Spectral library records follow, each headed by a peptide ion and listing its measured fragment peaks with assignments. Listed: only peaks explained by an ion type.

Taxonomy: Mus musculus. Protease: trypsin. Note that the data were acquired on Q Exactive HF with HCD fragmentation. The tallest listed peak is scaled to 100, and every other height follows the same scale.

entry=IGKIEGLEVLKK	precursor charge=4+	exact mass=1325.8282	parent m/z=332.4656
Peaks
m/z=129.103, ab=100.0, id=y1-H2O | m/z=130.087, ab=19.2, id=y1-NH3 | m/z=141.102, ab=10.1, id=b3-H2O 2+ | m/z=143.118, ab=6.1, id=a2 | m/z=147.113, ab=19.8, id=y1 | m/z=257.197, ab=2.8, id=y2-H2O | m/z=275.208, ab=10.0, id=y2 | m/z=281.198, ab=3.7, id=b3-H2O
m/z=282.181, ab=5.2, id=b3-NH3 | m/z=388.293, ab=6.8, id=y3 | m/z=487.362, ab=4.4, id=y4 | m/z=598.356, ab=6.6, id=b6 | m/z=598.392, ab=5.0, id=y5-H2O | m/z=616.403, ab=3.3, id=y5 | m/z=915.550, ab=4.1, id=y8
P(correct): 99%

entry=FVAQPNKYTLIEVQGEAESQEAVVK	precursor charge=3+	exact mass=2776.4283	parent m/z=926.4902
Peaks
m/z=120.081, ab=78.4, id=immonium F | m/z=129.103, ab=99.9, id=y1-H2O | m/z=130.087, ab=26.9, id=y1-NH3 | m/z=136.076, ab=41.1, id=immonium Y | m/z=147.113, ab=44.7, id=y1 | m/z=219.149, ab=100.0, id=a2 | m/z=246.182, ab=39.8, id=y2 | m/z=247.144, ab=99.0, id=b2
m/z=318.181, ab=20.9, id=b3 | m/z=340.198, ab=37.4, id=int. PNK | m/z=416.176, ab=26.3, id=int. AESQ | m/z=416.288, ab=39.8, id=y4 | m/z=446.241, ab=25.7, id=b4 | m/z=545.332, ab=21.5, id=y5 | m/z=717.395, ab=31.3, id=int. PNKYTL | m/z=760.422, ab=32.3, id=y7
m/z=960.502, ab=71.0, id=y9 | m/z=1049.541, ab=20.1, id=b9 | m/z=1050.544, ab=24.4, id=b9 M+1 | m/z=1146.562, ab=67.7, id=y11 | m/z=1162.622, ab=37.8, id=b10 | m/z=1257.592, ab=32.0, id=y12-NH3
P(correct): 99%

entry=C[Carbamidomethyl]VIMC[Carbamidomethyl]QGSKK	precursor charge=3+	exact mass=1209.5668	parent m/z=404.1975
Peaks
m/z=129.103, ab=100.0, id=y1-H2O | m/z=130.087, ab=41.3, id=y1-NH3 | m/z=133.043, ab=18.2, id=a1 | m/z=147.113, ab=56.0, id=y1 | m/z=232.112, ab=46.0, id=a2 | m/z=260.107, ab=18.9, id=b2 | m/z=373.191, ab=15.1, id=b3 | m/z=419.262, ab=12.3, id=y4
m/z=530.293, ab=6.6, id=y5-NH3 | m/z=707.350, ab=10.7, id=y6 | m/z=838.393, ab=7.5, id=y7
P(correct): 99%

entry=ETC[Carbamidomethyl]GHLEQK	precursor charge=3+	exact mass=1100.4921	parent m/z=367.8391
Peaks
m/z=110.072, ab=28.5, id=immonium H | m/z=129.103, ab=100.0, id=y1-H2O | m/z=130.087, ab=17.0, id=y1-NH3 | m/z=133.043, ab=8.2, id=immonium C(cam) | m/z=147.113, ab=14.9, id=y1 | m/z=213.087, ab=6.3, id=b2-H2O | m/z=231.098, ab=1.9, id=b2 | m/z=257.161, ab=4.2, id=y2-H2O
m/z=258.145, ab=7.2, id=y2-NH3 | m/z=275.171, ab=2.9, id=y2 | m/z=308.172, ab=4.2, id=int. GHL | m/z=327.683, ab=2.1, id=y5 2+ | m/z=355.119, ab=4.9, id=int. C[Carbamidomethyl]GH | m/z=356.193, ab=2.1, id=y6 2+ | m/z=386.203, ab=3.6, id=y3-H2O | m/z=437.215, ab=2.0, id=int. GHLE
m/z=517.299, ab=5.0, id=y4
P(correct): 99%

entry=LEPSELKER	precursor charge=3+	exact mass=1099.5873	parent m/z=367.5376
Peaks
m/z=158.093, ab=12.0, id=y1-NH3 | m/z=175.119, ab=60.7, id=y1 | m/z=215.139, ab=74.2, id=a2 | m/z=243.134, ab=16.2, id=b2 | m/z=296.125, ab=10.9, id=int. EPS-H2O | m/z=304.162, ab=19.2, id=y2 | m/z=314.135, ab=8.7, id=int. EPS | m/z=328.690, ab=5.2, id=y5-H2O 2+
m/z=381.210, ab=6.9, id=y6 2+ | m/z=429.738, ab=11.2, id=y7 2+ | m/z=432.257, ab=35.3, id=y3 | m/z=528.315, ab=4.9, id=y4-NH3 | m/z=545.342, ab=48.5, id=y4 | m/z=656.371, ab=5.4, id=y5-H2O | m/z=674.384, ab=28.2, id=y5 | m/z=743.406, ab=8.5, id=y6-H2O
m/z=744.389, ab=7.2, id=y6-NH3 | m/z=761.416, ab=100.0, id=y6
P(correct): 99%

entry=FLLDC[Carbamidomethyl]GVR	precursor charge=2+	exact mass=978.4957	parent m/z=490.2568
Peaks
m/z=120.081, ab=100.0, id=immonium F | m/z=129.103, ab=20.0, id=int. GV-CO | m/z=133.043, ab=3.0, id=immonium C(cam) | m/z=157.098, ab=2.7, id=int. GV | m/z=158.093, ab=8.6, id=y1-NH3 | m/z=175.119, ab=24.9, id=y1 | m/z=201.123, ab=5.1, id=int. LD-CO | m/z=229.119, ab=4.8, id=int. LD
m/z=233.165, ab=32.6, id=a2 | m/z=261.160, ab=9.1, id=b2 | m/z=314.184, ab=2.2, id=y3-NH3 | m/z=317.129, ab=3.4, id=int. C[Carbamidomethyl]GV | m/z=331.210, ab=3.2, id=y3 | m/z=474.214, ab=4.7, id=y4-NH3 | m/z=606.268, ab=21.3, id=y5 | m/z=719.352, ab=29.8, id=y6
m/z=832.435, ab=5.6, id=y7
P(correct): 95%